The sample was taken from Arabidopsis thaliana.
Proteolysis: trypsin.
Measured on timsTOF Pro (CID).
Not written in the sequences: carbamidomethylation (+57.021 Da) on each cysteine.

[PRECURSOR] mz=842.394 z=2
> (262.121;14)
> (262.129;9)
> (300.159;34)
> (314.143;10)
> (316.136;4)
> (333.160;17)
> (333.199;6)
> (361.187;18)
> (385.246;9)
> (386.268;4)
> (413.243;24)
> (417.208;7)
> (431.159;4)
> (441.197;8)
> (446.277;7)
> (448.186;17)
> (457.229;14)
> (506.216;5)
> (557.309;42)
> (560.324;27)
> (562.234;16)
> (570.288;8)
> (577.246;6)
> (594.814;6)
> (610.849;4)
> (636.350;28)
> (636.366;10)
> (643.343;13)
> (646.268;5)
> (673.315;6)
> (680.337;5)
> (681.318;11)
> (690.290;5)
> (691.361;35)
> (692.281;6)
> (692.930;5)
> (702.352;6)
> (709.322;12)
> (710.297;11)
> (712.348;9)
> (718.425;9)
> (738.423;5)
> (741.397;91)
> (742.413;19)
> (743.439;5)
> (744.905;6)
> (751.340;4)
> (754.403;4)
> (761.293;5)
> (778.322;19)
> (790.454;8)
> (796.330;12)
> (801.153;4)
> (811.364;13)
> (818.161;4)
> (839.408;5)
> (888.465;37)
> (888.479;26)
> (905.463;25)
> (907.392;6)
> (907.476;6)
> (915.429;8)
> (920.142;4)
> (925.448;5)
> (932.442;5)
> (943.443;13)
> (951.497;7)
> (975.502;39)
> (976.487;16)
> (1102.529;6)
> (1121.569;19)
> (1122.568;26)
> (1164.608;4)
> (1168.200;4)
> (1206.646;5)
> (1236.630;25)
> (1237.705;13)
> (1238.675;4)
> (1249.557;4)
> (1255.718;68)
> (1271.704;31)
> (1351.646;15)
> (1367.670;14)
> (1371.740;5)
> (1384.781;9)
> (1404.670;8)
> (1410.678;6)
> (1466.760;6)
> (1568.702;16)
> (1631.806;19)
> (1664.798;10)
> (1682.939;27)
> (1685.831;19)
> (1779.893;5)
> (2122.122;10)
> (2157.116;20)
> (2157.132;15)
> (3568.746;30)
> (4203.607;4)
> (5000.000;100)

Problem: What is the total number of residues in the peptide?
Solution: 16 residues in total.

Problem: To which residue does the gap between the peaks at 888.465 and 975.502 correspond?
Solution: A difference of 87.037 is observed; it matches serine (S), residue mass 87.032.

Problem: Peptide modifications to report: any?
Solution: No, there is none to report.

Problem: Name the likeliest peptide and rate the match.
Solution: NFADGGFSFPSPVADR
Probability correct: 99%
Other contenders: none close

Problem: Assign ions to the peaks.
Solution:
| m/z | ion |
|---|---|
| 262.121 | b(2)+ |
| 316.136 | b(3)-NH3+ |
| 333.160 | b(3)+ |
| 361.187 | y(3)+ |
| 431.159 | b(4)-NH3+ |
| 448.186 | b(4)+ |
| 557.309 | y(5)+ |
| 562.234 | b(6)+ |
| 692.281 | b(7)-NH3+ |
| 741.397 | y(7)+ |
| 778.322 | b(8)-H2O+ |
| 796.330 | b(8)+ |
| 888.465 | y(8)+ |
| 975.502 | y(9)+ |
| 1122.568 | y(10)+ |
| 1236.630 | y(12)+ |
| 1351.646 | y(13)+ |
| 1404.670 | y(14)-H2O+ |